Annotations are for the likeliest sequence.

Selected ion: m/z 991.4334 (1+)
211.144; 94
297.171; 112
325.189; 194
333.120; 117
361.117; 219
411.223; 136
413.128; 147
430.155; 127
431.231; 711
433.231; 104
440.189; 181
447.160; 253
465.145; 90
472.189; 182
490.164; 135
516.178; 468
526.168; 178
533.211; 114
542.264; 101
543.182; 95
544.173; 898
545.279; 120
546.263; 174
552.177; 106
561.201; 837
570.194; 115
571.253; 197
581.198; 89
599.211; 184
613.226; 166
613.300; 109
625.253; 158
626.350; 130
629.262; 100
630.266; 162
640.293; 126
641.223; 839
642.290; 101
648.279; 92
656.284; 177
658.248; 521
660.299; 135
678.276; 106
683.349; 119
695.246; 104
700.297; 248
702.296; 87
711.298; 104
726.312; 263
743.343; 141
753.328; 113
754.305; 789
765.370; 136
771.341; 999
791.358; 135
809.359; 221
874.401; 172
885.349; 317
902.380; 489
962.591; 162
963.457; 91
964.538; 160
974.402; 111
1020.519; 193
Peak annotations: 431.23 [y4] | 545.28 [y5] | 660.30 [y6] | 791.36 [y7] | 447.16 [b4] | 561.20 [b5] | 658.25 [b6] | 771.34 [b7] | 902.38 [b8] | 642.29 [y6-H2O] | 543.18 [b5-H2O] | 544.17 [b5-NH3] | 641.22 [b6-NH3] | 753.33 [b7-H2O] | 754.31 [b7-NH3] | 885.35 [b8-NH3] | 533.21 [a5] | 630.27 [a6] | 743.34 [a7] | 974.40 [p-NH3] | 211.14 [internal PL] | 325.19 [internal NPL] | 361.12 [internal MDN] | 490.16 [internal EMDN]
Best candidate: AEMDNPLMA
Estimated confidence: 99%
Chemical formula: C40H66N10O15S2; Monoisotopic mass: 990.4151 Da; Explained intensity: 59%; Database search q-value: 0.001; Source protein: Guanine nucleotide exchange factor DBS (MCF2L, O15068); Protein's organism: Homo sapiens; Residues whose order the peaks leave open: A1-E2

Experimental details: The sample was prepared from Homo sapiens. Sample details: material: pancreatic islets; clinical group: non-diabetic donor; treatment: none (untreated); extract: HLA class I-bound peptides (W6/32 immunoprecipitation). Sample preparation did not include digestion with a protease. The instrument used was timsTOF SCP.